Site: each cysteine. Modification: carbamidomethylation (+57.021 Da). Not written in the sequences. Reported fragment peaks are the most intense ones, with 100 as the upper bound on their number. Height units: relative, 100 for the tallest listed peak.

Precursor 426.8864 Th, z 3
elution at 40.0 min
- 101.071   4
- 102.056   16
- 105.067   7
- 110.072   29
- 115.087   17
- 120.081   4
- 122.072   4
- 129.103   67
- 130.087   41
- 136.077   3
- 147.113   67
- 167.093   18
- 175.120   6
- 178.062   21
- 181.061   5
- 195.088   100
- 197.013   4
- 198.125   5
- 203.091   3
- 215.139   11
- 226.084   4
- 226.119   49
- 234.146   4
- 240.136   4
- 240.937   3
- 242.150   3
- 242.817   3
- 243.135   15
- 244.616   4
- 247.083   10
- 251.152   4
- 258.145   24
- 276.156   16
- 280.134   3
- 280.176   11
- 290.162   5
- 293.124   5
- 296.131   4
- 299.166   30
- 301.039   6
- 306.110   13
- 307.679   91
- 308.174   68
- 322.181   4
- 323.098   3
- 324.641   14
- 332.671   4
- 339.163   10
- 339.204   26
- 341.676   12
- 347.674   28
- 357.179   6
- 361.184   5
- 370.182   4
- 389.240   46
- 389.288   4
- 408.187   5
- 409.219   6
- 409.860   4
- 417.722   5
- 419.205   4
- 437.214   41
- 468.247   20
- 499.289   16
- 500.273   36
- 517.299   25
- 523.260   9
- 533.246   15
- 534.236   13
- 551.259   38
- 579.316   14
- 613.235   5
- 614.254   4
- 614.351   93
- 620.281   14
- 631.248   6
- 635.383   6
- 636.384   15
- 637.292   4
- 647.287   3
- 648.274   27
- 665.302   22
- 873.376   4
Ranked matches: {"GHLENNPQLEK": "99%"}
Modified residues: none
Elemental formula: C54H87N17O19
Monoisotopic mass: 1277.6364 Da
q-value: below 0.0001
From protein: Large ribosomal subunit protein uL10 (RpLP0, P19889)
Location: 67-77
Observed mass: 1277.637 Da
Order taken from the database: G1-H2
Fragment matches:
147.113,y1 +K
276.156,y2 +E
389.240,y3 +L
517.299,y4 +Q
614.351,y5 +P
307.679,y5++
195.088,b2 +GH
308.174,b3 +L
437.214,b4 +E
551.259,b5 +N
665.302,b6 +N
129.103,y1-H2O
130.087,y1-NH3
258.145,y2-H2O
499.289,y4-H2O
500.273,y4-NH3
299.166,y5-NH3++
290.162,b3-H2O
419.205,b4-H2O
533.246,b5-H2O
534.236,b5-NH3
647.287,b6-H2O
648.274,b6-NH3
324.641,b6-NH3++
167.093,a2
280.176,a3
409.219,a4
523.260,a5
198.125,PQ-CO internal
215.139,LE-CO internal
226.119,PQ internal
242.150,QL internal
243.135,LE internal
251.152,HL internal
339.204,PQL internal
357.179,LEN internal
468.247,PQLE internal
101.071,immonium Q
102.056,immonium E
110.072,immonium H

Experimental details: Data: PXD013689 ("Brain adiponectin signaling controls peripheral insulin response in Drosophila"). The sample was obtained from Drosophila melanogaster. Sample details: material: whole larvae lysate; extract: anti-Myc immunoprecipitation. enzyme=trypsin. Recorded on Q Exactive.